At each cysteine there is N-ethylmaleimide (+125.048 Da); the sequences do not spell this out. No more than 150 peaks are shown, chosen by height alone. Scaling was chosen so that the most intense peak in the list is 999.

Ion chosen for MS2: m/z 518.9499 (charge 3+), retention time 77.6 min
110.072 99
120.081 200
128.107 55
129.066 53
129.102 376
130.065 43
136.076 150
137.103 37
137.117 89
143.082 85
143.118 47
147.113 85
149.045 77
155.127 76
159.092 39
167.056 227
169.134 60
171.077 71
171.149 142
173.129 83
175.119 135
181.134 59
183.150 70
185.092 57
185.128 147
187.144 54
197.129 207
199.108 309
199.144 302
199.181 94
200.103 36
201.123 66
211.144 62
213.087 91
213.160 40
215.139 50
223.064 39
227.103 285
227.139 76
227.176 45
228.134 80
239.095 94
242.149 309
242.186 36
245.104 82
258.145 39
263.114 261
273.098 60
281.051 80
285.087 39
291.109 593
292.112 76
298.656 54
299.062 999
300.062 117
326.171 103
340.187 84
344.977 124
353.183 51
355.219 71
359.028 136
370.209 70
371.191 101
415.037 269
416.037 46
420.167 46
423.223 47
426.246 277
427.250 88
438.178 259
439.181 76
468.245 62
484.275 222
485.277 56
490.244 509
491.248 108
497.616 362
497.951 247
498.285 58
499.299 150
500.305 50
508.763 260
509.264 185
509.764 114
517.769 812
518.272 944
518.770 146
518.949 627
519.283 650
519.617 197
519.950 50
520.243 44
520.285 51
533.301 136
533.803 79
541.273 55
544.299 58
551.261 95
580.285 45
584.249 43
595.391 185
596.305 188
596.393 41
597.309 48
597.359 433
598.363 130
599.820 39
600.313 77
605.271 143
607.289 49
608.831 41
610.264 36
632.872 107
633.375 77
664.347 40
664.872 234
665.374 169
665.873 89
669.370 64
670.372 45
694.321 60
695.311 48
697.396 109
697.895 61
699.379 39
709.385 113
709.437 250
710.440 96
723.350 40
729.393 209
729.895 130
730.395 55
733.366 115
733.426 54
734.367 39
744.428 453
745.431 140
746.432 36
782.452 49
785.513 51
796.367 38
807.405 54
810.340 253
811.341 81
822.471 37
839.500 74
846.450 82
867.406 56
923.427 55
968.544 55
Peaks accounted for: 175.119 = y1, 199.108 = a2, 227.103 = b2, 340.187 = b3, 426.246 = y4-CH4SO, 427.250 = y4-CH4SO M+1, 468.245 = b4, 490.244 = y4, 491.248 = y4 M+1, 497.616 = p-CH4SO^3+, 497.951 = p-CH4SO^3+ M+1, 498.285 = p-CH4SO^3+ M+2, 518.949 = p^3+, 519.283 = p^3+ M+1, 519.617 = p^3+ M+2, 519.950 = p^3+ M+3, 533.301 = b9^2+, 533.803 = b9^2+ M+1, 541.273 = y5-CH4SO, 544.299 = y9^2+, 596.305 = b5, 597.309 = b5 M+1, 599.820 = y10-NH3^2+, 605.271 = y5, 608.831 = b11-NH3^2+, 632.872 = y11-CH4SO^2+, 633.375 = y11-CH4SO^2+ M+1, 664.872 = y11^2+, 665.374 = y11^2+ M+1, 665.873 = y11^2+ M+2, 669.370 = y6-CH4SO, 670.372 = y6-CH4SO M+1, 697.396 = y12-CH4SO^2+, 697.895 = y12-CH4SO^2+ M+1, 709.385 = b6, 729.393 = y12^2+, 729.895 = y12^2+ M+1, 730.395 = y12^2+ M+2, 733.366 = y6, 734.367 = y6 M+1, 782.452 = y7-CH4SO, 822.471 = b7, 846.450 = y7
Call: PEIQQILKDPAM(+15.99)R (0.99)
Elemental formula: C67H115N19O21S
Matched intensity: 32%
Bond coverage: 10 of 12
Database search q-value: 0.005
Specificity: one end was not made by the enzyme
Residues the ladder does not order: P10-M12

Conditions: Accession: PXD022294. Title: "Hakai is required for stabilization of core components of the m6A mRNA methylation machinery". This sample is of Drosophila melanogaster origin. The proteins had been digested by trypsin. Spectra from Q Exactive Plus, fragmentation method HCD.